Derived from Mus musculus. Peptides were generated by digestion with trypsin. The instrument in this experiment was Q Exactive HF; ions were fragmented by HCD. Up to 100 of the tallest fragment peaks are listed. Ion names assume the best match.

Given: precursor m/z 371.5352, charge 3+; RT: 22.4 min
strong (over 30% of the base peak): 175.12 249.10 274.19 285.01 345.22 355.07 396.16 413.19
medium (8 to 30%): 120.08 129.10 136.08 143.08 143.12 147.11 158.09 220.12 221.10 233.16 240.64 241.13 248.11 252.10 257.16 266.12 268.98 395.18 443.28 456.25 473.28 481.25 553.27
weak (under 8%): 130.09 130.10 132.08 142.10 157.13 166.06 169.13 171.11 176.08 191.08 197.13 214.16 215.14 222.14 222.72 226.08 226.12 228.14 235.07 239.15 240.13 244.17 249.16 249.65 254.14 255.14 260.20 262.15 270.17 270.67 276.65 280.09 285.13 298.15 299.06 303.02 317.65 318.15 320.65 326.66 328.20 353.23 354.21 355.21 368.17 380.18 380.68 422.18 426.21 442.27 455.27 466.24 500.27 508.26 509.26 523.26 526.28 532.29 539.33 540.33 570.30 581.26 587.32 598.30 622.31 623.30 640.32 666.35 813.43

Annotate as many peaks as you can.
[(175.12, "y1 +R"), (274.19, "y2 +V"), (345.22, "y3 +A"), (473.28, "y4 +Q"), (587.32, "y5 +N"), (266.12, "b2 +QH"), (413.19, "b3 +F"), (526.28, "b4 +I"), (640.32, "b5 +N"), (158.09, "y1-NH3"), (257.16, "y2-NH3"), (328.20, "y3-NH3"), (455.27, "y4-H2O"), (456.25, "y4-NH3"), (570.30, "y5-NH3"), (248.11, "b2-H2O"), (249.10, "b2-NH3"), (395.18, "b3-H2O"), (396.16, "b3-NH3"), (508.26, "b4-H2O"), (622.31, "b5-H2O"), (623.30, "b5-NH3"), (143.12, "int AV-CO"), (171.11, "int AV"), (285.13, "int HF"), (120.08, "Imm-F")]

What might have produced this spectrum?
QHFINQAVR - 99%

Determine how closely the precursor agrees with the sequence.
Taking 371.5368 as the calculated m/z, the error equals -4.4 ppm.